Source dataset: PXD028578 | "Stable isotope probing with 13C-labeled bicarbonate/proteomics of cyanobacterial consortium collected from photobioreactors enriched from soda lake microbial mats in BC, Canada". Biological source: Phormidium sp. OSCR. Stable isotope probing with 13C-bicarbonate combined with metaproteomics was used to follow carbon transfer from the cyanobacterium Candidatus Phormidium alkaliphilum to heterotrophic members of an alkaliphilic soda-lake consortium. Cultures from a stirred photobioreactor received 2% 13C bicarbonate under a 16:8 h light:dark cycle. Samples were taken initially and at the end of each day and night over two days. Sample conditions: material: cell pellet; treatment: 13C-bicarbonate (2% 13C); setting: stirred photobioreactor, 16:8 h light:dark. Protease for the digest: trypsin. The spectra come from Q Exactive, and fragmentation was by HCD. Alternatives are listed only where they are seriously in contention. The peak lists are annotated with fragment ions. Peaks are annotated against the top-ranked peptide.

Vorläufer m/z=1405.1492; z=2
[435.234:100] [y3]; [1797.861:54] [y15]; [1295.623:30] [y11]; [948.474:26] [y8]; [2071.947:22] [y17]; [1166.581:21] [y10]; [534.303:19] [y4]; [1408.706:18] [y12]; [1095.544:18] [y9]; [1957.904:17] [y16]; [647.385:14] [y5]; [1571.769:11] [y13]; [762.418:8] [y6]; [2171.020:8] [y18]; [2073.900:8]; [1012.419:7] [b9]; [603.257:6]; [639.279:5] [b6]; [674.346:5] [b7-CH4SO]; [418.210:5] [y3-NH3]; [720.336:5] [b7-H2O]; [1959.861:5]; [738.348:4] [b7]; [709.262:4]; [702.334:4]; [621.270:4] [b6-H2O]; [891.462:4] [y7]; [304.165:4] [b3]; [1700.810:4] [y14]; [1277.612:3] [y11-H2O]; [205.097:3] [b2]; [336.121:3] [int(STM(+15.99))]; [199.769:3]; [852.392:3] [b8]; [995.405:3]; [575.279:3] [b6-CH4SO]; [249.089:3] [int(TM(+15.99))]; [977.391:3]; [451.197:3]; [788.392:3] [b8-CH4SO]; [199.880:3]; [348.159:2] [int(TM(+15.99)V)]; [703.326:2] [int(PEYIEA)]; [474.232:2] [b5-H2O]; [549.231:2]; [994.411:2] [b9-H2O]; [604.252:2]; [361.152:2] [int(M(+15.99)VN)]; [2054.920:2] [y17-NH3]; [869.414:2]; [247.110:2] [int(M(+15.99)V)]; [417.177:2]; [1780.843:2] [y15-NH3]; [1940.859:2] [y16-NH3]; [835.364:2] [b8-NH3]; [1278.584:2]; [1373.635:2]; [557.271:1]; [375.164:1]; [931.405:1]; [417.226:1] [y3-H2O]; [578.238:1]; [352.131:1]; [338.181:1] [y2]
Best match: GFVSTM(+15.99)VNC(+57.02)PEYIEAFGEDIVPYR (confidence 0.99)
Calculated mass: 2808.2775 Da
Error: +2.3 ppm
Explained intensity: 88%